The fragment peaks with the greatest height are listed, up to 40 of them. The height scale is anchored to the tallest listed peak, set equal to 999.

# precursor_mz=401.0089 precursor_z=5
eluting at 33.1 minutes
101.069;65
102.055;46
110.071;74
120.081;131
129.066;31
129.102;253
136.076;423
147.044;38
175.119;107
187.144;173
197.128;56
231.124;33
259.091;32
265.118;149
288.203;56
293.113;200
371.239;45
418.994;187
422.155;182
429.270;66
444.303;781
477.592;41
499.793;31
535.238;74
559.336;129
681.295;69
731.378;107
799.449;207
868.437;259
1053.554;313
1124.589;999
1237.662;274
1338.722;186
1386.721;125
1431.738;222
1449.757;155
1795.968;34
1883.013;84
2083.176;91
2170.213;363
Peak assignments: 175.119 y1 | 444.303 y3 | 559.336 y4 | 731.378 y6 | 868.437 y7 | 1053.554 y9 | 1124.589 y10 | 1338.722 y12 | 293.113 b2 | 422.155 b3 | 535.238 b4 | 1449.757 y13-NH3 | 265.118 a2 | 129.066 int(AG) | 259.091 int(EE) | 102.055 Imm-E | 110.071 Imm-H | 136.076 Imm-Y
Possible peptides:
- YEELQTLAGKHGDDLRR (0.99)
Mods: none
Molecular formula: C85H137N27O29
Share of listed intensity explained: 62%
Cleavages seen: 11 of 16
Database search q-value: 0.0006
Source protein: Keratin, type II cytoskeletal 8 (Krt8, P11679)
Organism: Mus musculus
Stretches of unproven order: Y1-E2, T6-L7, G9-K10, G12-D13, L15-R16

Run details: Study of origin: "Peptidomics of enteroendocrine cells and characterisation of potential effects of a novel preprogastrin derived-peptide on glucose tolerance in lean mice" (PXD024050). The sample comes from Mus musculus. Proteins were subjected to digestion with trypsin. For these measurements the instrument was Q Exactive.